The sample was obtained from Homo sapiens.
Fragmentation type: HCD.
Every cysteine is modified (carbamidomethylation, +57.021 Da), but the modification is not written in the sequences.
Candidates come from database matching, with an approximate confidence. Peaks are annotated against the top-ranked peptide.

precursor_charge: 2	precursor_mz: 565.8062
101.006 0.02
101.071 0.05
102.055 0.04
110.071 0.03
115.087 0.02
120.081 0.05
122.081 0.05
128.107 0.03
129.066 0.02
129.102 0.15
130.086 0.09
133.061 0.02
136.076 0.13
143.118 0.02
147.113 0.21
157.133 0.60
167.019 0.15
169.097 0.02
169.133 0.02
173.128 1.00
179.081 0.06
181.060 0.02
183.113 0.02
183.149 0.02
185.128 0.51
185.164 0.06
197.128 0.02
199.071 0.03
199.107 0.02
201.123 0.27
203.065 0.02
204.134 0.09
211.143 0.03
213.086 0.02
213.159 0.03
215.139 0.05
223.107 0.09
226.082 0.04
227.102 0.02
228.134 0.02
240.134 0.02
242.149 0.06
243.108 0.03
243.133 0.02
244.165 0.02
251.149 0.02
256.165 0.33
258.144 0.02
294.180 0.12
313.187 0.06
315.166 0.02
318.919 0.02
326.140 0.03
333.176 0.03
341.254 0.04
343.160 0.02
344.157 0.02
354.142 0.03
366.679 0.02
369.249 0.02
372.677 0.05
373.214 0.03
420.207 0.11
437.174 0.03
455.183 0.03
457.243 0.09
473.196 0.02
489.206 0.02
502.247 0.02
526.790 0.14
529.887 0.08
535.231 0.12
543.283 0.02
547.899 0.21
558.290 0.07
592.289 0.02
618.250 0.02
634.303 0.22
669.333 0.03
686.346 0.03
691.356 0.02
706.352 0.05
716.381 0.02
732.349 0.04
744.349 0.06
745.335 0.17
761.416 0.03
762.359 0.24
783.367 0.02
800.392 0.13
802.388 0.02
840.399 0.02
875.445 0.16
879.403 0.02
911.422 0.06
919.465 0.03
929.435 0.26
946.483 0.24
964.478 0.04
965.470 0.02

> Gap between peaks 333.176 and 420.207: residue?
The difference is 87.031, which corresponds to serine (S), residue mass 87.032.

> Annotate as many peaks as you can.
101.071 is imm Q; 102.055 is imm E; 129.102 is y_1-H2O; 130.086 is y_1-NH3; 147.113 is y_1; 157.133 is a_2; 185.128 is b_2; 203.065 is internal DS; 204.134 is y_2; 228.134 is internal QV; 242.149 is internal IQ; 256.165 is b_3; 313.187 is internal AIQ; 315.166 is y_3-H2O; 333.176 is y_3; 341.254 is a_4; 343.160 is internal QVD; 369.249 is b_4; 372.677 is y_7-H2O^2; 420.207 is y_4; 535.231 is y_5; 634.303 is y_6; 744.349 is y_7-H2O; 745.335 is y_7-NH3; 762.359 is y_7; 875.445 is y_8; 946.483 is y_9

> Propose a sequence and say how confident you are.
ALAIQVDSEGK
Certainty: very high